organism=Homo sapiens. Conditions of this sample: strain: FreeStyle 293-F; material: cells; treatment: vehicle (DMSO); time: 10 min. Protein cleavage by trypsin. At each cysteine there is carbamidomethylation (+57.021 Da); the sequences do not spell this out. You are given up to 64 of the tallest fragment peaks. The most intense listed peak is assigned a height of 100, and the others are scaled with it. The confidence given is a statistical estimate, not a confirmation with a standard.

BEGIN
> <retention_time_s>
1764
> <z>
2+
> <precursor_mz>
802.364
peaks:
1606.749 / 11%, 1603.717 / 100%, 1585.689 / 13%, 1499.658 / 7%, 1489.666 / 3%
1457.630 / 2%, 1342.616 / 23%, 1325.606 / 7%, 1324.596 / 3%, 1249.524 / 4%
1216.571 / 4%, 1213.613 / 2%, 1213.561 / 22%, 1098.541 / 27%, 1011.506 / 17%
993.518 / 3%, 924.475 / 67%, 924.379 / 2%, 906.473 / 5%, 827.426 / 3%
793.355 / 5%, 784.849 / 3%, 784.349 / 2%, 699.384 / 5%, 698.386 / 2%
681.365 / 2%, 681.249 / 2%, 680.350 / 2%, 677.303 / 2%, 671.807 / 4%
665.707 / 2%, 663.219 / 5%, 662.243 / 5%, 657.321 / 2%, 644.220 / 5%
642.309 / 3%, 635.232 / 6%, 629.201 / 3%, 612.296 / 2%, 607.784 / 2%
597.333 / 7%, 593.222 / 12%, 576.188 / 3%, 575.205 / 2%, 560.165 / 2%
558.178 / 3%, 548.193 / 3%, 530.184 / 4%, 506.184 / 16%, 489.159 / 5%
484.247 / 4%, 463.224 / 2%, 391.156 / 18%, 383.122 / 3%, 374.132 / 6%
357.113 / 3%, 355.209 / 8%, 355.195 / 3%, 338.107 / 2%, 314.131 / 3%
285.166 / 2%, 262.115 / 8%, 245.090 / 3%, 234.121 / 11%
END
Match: NFEDSSPETLEAHK
Est. probability: 0.99
Monoisotopic mass: 1602.7162 Da
Explained intensity: 80%
Bonds covered: 12 of 13
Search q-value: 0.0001
Protein: Importin-11 (IPO11, Q9UI26)
Organism: Homo sapiens
Order taken from the database: A12-H13
Marked peaks:
  234.12 a2
  245.09 b2-NH3
  262.12 b2
  314.13 int SPE
  355.21 y3
  374.13 b3-NH3
  391.16 b3
  484.25 y4
  489.16 b4-NH3
  506.18 b4
  575.21 b5-H2O
  576.19 b5-NH3
  593.22 b5
  597.33 y5
  662.24 b6-H2O
  663.22 b6-NH3
  671.81 y12^2
  681.37 y6-NH3
  698.39 y6
  793.36 prec-H2O^2
  827.43 y7
  906.47 y8-H2O
  924.48 y8
  993.52 y9-H2O
  1011.51 y9
  1098.54 y10
  1213.56 y11
  1249.52 b11
  1324.60 y12-H2O
  1325.61 y12-NH3
  1342.62 y12
  1457.63 b13
  1489.67 y13
  1603.72 prec